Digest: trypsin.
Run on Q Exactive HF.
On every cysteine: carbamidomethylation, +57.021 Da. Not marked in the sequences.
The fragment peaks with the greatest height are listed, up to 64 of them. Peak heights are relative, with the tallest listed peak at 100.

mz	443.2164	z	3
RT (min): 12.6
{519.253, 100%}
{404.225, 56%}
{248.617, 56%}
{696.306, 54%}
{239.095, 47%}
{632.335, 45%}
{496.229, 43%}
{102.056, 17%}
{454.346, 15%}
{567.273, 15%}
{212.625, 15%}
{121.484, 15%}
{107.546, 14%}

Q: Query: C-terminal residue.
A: R (arginine).

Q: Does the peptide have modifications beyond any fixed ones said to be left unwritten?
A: No.

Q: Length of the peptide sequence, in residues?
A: A total of 11 residues.

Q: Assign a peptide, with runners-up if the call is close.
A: SRHDAELDQTR
Est. probability: 0.99

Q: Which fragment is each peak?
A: y4 (519.253), y3 (404.225), b4^2 (248.617), b6 (696.306), y5 (632.335), b4 (496.229), imm E (102.056)

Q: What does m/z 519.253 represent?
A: You are looking at y4 at m/z 519.253, which corresponds to the last 4 residues (DQTR), charge 1+.

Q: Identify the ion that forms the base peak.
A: The signal at m/z 519.253 is annotated y4: the last 4 residues (DQTR), charge 1+.